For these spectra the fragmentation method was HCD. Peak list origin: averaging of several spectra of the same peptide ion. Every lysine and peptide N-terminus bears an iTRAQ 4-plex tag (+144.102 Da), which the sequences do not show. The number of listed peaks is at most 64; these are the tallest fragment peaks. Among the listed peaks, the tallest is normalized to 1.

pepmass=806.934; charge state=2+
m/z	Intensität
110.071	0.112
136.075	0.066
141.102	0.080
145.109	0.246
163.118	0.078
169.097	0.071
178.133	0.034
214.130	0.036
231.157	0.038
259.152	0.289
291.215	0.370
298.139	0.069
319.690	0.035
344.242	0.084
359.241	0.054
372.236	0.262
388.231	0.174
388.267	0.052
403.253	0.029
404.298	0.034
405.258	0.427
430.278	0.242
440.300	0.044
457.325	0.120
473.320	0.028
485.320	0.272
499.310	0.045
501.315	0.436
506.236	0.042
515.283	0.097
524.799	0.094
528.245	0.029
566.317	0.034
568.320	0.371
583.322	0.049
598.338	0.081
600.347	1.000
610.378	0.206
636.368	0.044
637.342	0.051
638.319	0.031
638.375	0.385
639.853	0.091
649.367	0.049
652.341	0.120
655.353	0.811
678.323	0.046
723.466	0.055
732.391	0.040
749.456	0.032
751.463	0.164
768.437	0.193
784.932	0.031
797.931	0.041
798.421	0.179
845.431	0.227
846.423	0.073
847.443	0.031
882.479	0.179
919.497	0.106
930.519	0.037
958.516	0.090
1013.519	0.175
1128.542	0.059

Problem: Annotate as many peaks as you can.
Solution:
m/z 291.215: y1 +K
m/z 405.258: y2 +N
m/z 568.320: y3 +Y
m/z 655.353: y4 +S
m/z 768.437: y5 +I
m/z 882.479: y6 +N
m/z 1013.519: y7 +M
m/z 1128.542: y8 +D
m/z 259.152: b1 +N
m/z 372.236: b2 +L
m/z 485.320: b3 +L
m/z 600.347: b4 +D
m/z 845.431: b6 +MN
m/z 958.516: b7 +I
m/z 388.231: y2-NH3
m/z 637.342: y4-H2O
m/z 583.322: b4-NH3
m/z 231.157: a1
m/z 344.242: a2
m/z 457.325: a3
m/z 930.519: a7
m/z 797.931: precursor-H2O 2+
m/z 798.421: precursor-NH3 2+
m/z 136.075: immonium Y
m/z 145.109: cleaved tag
m/z 846.423: b6 isotope

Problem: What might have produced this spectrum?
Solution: NLLDMNISYNK - 99%

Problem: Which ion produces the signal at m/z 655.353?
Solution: The ion observed at m/z 655.353 is y4. It represents the last 4 residues (SYNK), charge 1+.